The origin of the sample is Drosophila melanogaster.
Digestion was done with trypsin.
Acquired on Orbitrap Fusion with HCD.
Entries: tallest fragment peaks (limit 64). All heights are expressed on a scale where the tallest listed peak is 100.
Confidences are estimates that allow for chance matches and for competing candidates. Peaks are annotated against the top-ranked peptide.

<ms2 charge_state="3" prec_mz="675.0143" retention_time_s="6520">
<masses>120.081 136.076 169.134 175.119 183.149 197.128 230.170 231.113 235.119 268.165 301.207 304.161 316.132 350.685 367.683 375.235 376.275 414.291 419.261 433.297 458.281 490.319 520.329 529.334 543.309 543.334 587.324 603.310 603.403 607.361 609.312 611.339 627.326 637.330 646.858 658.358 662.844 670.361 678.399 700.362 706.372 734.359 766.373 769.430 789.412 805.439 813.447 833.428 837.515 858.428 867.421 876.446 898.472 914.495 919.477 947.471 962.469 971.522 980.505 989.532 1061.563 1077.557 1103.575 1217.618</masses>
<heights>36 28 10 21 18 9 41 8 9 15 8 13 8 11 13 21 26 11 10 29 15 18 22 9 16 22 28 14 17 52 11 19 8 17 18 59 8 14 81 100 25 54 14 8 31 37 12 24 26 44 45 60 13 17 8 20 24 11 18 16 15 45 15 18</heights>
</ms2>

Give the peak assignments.
y1 (175.119), y2 (304.161), y5 (603.310), y6 (700.362), y6²⁺ (350.685), y7 (813.447), y8 (914.495), y9 (1061.563), b2 (458.281), b3 (587.324), b4 (734.359), b5 (833.428), b6 (962.469), b4-CH4SO (670.361), b5-CH4SO (769.430), b6-CH4SO (898.472), internal-LPG (268.165), immonium F (120.081), tag ion (230.170)

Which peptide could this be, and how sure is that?
(+229.16)-LDEM(+15.99)VEFTLPGLEER, secure